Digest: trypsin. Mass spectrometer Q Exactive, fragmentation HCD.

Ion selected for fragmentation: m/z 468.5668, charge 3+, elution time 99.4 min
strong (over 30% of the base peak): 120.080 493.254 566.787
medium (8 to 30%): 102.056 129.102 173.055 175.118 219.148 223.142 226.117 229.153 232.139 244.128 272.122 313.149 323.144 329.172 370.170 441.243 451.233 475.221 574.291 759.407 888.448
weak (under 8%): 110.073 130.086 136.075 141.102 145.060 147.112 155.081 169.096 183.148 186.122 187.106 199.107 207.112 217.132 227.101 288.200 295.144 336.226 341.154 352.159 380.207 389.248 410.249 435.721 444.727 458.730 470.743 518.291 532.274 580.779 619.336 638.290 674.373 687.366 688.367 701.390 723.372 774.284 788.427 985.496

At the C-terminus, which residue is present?
R, arginine.

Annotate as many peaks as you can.
120.08: imm F | 145.06: a2 | 173.06: b2 | 175.12: y1 | 199.11: int. PE-CO | 227.10: int. PE | 232.14: y2 | 244.13: a3 | 272.12: b3 | 380.21: y6^2 | 435.72: y7-H2O^2 | 444.73: y7^2 | 475.22: y4 | 493.25: y8^2 | 566.79: y9^2 | 574.29: y5 | 759.41: y6 | 888.45: y7 | 985.50: y8

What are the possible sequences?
{"DGVFPEK(cam)VNEGR": "very likely"}

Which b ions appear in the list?
b2 and b3.

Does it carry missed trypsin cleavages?
Missed cleavages: none.